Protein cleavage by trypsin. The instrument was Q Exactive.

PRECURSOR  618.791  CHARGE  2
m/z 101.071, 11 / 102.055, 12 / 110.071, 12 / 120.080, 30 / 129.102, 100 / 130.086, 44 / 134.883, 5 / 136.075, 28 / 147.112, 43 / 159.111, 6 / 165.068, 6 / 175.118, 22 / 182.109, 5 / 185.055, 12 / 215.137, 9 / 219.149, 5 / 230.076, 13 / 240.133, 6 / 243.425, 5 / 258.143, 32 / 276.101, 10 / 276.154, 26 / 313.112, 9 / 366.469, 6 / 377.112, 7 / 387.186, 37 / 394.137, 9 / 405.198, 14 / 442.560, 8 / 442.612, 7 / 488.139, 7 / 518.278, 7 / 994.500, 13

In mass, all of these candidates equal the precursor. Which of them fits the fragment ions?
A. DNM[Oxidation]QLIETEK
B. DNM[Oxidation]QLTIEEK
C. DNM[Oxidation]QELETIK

The answer is DNM[Oxidation]QLTIEEK, option B. The matched b and y ions number 4 for A, 6 for B and 3 for C.

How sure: 99%
Matched peaks: 129.102 -> y1-H2O; 130.086 -> y1-NH3; 147.112 -> y1; 387.186 -> y3-H2O; 258.143 -> y2-H2O; 276.154 -> y2; 405.198 -> y3; 230.076 -> b2; 102.055 -> E immonium; 101.071 -> Q immonium; 276.101 -> int(M[Oxidation]Q); 215.137 -> int(LT); 313.112 -> b3-CH4SO; 377.112 -> b3; 488.139 -> b4-NH3; 518.278 -> y4